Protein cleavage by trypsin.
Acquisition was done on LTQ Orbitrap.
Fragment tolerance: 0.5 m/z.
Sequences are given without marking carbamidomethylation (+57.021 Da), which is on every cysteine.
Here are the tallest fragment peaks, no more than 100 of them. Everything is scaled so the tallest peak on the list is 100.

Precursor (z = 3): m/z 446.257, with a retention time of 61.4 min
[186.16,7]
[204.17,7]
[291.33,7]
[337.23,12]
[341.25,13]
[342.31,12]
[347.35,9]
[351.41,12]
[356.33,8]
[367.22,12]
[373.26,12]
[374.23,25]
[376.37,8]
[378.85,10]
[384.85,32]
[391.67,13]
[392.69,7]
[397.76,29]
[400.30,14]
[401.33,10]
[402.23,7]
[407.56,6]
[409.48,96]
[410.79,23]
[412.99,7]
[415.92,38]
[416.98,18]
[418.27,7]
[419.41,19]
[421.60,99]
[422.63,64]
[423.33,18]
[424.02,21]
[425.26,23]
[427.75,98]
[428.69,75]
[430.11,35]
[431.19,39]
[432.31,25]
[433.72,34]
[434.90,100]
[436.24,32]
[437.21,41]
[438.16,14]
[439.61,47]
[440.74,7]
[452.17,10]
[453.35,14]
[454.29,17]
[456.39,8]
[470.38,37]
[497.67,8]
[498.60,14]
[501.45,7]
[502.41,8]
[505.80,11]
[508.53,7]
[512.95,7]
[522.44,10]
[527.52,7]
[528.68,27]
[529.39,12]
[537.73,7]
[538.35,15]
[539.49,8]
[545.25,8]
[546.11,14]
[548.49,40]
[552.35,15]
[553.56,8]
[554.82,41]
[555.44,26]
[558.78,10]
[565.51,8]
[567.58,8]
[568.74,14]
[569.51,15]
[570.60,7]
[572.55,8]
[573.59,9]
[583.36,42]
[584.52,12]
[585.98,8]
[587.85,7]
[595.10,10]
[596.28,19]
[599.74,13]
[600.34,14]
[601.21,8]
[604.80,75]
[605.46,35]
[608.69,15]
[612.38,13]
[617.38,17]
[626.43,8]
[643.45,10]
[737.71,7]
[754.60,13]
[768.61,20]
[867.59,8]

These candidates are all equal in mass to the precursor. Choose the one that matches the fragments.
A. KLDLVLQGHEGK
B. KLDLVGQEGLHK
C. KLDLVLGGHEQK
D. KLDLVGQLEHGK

KLDLVGQLEHGK, listed as D. Matched b and y fragment ions: 13 for A, 14 for B, 9 for C and 16 for D.

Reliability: 98%
Fragment assignments:
mz,ion
186.16,y2-H2O
204.17,y2
341.25,y3
356.33,y6++
384.85,y7++
453.35,b4-NH3 or y4-NH3
470.38,y4 or b4
548.49,y10++
567.58,b10++
569.51,b5
570.60,b5 isotope
583.36,y5
584.52,y5 isotope
604.80,y11++
626.43,b6
754.60,b7
768.61,y7